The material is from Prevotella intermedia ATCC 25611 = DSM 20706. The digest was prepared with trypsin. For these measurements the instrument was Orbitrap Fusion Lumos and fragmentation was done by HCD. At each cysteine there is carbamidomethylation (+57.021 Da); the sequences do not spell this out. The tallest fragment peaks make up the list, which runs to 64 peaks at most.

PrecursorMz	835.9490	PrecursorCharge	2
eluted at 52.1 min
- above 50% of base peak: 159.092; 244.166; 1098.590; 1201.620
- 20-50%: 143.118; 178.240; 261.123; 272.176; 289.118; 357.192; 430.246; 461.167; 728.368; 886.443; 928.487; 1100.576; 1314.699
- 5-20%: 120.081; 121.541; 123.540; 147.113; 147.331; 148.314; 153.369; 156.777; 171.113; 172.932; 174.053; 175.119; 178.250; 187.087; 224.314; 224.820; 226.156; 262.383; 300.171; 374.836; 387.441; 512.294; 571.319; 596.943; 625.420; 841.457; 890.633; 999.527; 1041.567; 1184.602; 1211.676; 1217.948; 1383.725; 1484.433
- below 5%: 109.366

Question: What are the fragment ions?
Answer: 143.118 a2; 147.113 y1; 159.092 immonium W; 171.113 b2; 226.156 y2-H2O; 244.166 y2; 272.176 int(WL-CO); 300.171 int(WL); 357.192 b3; 430.246 y3; 571.319 b5; 886.443 y7; 999.527 y8; 1100.576 y9; 1184.602 y10-NH3; 1201.620 y10; 1314.699 y11

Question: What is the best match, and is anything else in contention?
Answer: AVWLTTLNNLDWPK [0.99]